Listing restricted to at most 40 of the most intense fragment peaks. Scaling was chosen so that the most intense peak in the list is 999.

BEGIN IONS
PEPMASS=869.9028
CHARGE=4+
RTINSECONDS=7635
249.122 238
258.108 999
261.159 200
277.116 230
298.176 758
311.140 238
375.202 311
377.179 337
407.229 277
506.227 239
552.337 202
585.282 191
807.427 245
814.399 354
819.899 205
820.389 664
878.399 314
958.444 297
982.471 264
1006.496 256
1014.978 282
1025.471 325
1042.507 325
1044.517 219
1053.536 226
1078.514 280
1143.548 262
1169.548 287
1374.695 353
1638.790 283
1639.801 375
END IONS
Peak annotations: y7 (878.399), y8 +K (1006.496), y9 +Y (1169.548), y9++ (585.282), y18++ (1078.514), b3 +AEG (258.108), y7-CH4SO (814.399)
Putative IDs: {"AEGFEATDEEIEKEISDLATEYKM(+15.99)EAEQVR": 0.60}
Measured neutral mass: 3475.582 Da

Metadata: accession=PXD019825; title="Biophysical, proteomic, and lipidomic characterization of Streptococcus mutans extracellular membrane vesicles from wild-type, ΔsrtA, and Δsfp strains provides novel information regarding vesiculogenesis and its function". organism=Streptococcus mutans serotype C. The sample: material: cytoplasmic membrane; medium: Terleckyj defined medium; genotype: srtA deletion. The peptides result from digestion with trypsin. Measurements were performed with Q Exactive HF as the instrument.